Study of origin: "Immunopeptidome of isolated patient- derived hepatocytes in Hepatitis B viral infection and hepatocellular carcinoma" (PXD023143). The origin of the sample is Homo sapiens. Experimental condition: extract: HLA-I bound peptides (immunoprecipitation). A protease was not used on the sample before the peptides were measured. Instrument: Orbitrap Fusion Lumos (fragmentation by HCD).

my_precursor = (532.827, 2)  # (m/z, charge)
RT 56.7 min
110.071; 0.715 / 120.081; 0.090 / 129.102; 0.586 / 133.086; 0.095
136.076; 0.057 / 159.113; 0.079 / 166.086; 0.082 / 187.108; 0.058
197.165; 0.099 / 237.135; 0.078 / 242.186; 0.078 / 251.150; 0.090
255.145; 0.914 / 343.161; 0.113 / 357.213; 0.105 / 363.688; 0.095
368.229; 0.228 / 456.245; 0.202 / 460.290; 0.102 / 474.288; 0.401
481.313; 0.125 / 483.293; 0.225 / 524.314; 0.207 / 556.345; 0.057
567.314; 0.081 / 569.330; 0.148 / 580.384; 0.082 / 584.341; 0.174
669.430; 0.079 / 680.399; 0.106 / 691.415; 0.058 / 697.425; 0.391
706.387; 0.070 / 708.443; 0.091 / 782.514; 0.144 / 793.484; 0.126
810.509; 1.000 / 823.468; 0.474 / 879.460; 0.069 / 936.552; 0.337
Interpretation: KLDQVIIHV (0.99)
Modified residues: none; Chemical formula: C49H85N13O13; Matched intensity: 78%; Backbone bonds with an ion: 8 of 8; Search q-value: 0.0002; Organism: Homo sapiens; Measured neutral mass: 1063.639 Da; Order not fixed by the main ion series: none
Annotated peaks:
110.071; 0.715 [immonium H] / 120.081; 0.090 [?] / 129.102; 0.586 [?] / 133.086; 0.095 [?]
136.076; 0.057 [?] / 159.113; 0.079 [?] / 166.086; 0.082 [?] / 187.108; 0.058 [?]
197.165; 0.099 [?] / 237.135; 0.078 [y2-18] / 242.186; 0.078 [b2] / 251.150; 0.090 [int. IH]
255.145; 0.914 [y2] / 343.161; 0.113 [int. DQV] / 357.213; 0.105 [b3] / 363.688; 0.095 [?]
368.229; 0.228 [y3] / 456.245; 0.202 [int. LDQV] / 460.290; 0.102 [?] / 474.288; 0.401 [b8(2+)]
481.313; 0.125 [y4] / 483.293; 0.225 [?] / 524.314; 0.207 [precursor-17(2+)] / 556.345; 0.057 [a5]
567.314; 0.081 [b5-17] / 569.330; 0.148 [?] / 580.384; 0.082 [y5] / 584.341; 0.174 [b5]
669.430; 0.079 [a6] / 680.399; 0.106 [b6-17] / 691.415; 0.058 [y6-17] / 697.425; 0.391 [b6]
706.387; 0.070 [?] / 708.443; 0.091 [y6] / 782.514; 0.144 [a7] / 793.484; 0.126 [b7-17]
810.509; 1.000 [b7] / 823.468; 0.474 [y7] / 879.460; 0.069 [?] / 936.552; 0.337 [y8]